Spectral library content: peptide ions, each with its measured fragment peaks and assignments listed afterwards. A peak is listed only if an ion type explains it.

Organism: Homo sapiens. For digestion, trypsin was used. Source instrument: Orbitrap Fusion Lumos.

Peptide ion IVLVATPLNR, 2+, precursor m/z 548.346
#1 671.384:100 y6
#2 185.165:96 a2
#3 883.535:88 y8
#4 213.160:81 b2
#5 770.451:64 y7
#6 326.244:34 b3
#7 600.346:30 y5
#8 499.299:26 y4
#9 183.149:19 internal PL-CO
#10 175.119:19 y1
#11 211.144:10 internal PL
#12 482.277:6 y4-NH3
#13 982.599:6 y9
#14 383.266:6 internal VLVA
#15 199.109:5 internal TP
Reliability: 0.99

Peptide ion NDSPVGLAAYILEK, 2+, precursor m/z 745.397
#1 230.076:100 b2
#2 977.564:96 y9
#3 169.133:73 internal PV-CO
#4 1173.682:69 y11
#5 136.075:55 Imm-Y
#6 807.459:46 y7
#7 1076.640:31 y10
#8 197.128:30 internal PV
#9 736.421:29 y6
#10 213.050:25 b2-NH3
#11 129.102:24 y1-H2O
#12 299.098:24 b3-H2O
#13 147.113:19 y1
#14 254.149:19 internal PVG
#15 389.239:19 y3
#16 317.106:18 b3
#17 502.322:16 y4
#18 419.228:16 internal LAAY
#19 587.346:16 y11 2+
#20 300.082:15 b3-NH3
#21 258.145:12 y2-H2O
#22 509.310:11 internal PVGLAA
#23 276.155:10 y2
#24 367.232:10 internal PVGL
#25 202.081:10 a2
#26 243.134:8 internal LE
Reliability: 0.99